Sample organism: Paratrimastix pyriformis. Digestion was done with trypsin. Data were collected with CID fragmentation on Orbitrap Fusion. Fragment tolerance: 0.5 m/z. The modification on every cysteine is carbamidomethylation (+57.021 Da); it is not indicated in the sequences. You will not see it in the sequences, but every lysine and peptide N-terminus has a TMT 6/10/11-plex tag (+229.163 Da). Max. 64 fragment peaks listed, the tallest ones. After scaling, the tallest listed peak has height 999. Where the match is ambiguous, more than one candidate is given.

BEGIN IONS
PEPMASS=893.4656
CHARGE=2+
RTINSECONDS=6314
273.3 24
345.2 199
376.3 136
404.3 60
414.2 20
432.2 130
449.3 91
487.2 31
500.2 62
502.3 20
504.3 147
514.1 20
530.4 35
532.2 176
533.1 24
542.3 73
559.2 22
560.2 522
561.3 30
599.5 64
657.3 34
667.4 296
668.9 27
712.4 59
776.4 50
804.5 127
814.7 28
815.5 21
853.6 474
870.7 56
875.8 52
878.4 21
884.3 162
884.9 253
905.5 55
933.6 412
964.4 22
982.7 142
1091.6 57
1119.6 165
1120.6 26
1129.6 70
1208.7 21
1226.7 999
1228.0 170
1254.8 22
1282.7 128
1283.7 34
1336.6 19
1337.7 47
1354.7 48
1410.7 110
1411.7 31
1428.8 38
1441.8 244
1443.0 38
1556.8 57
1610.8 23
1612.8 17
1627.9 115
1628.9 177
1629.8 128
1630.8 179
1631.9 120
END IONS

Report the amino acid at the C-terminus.
K, that is, lysine.

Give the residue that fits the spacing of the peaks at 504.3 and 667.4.
The residue mass of tyrosine (Y) is 163.1, which matches the gap of 163.1.

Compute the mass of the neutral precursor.
Multiplying (m/z − 1.00728) by 2 gives a neutral mass of 1784.917 Da.

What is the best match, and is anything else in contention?
DSQPFEWYQK (0.99)

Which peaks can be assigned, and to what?
345.2 = b1, 376.3 = y1, 404.3 = a2, 414.2 = b2-H2O, 432.2 = b2, 504.3 = y2, 532.2 = a3, 542.3 = b3-H2O, 560.2 = b3, 561.3 = b3+i, 657.3 = b4, 667.4 = y3, 668.9 = y8-H2O²⁺, 776.4 = a5, 804.5 = b5, 853.6 = y4, 884.3 = precursor-H2O²⁺, 905.5 = a6, 933.6 = b6, 982.7 = y5, 1091.6 = a7, 1119.6 = b7, 1120.6 = b7+i, 1129.6 = y6, 1208.7 = y7-H2O, 1226.7 = y7, 1282.7 = b8, 1283.7 = b8+i, 1337.7 = y8-NH3, 1354.7 = y8, 1410.7 = b9, 1411.7 = b9+i, 1441.8 = y9, 1443.0 = y9+i

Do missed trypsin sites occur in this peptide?
No site was missed.

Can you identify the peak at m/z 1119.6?
For m/z 1119.6, the assignment is b7: the first 7 residues (DSQPFEW), charge 1+.

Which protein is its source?
Methyltransferase type 11 domain-containing protein (PAPYR_6439, A0ABQ8UF84), residues 17 to 26.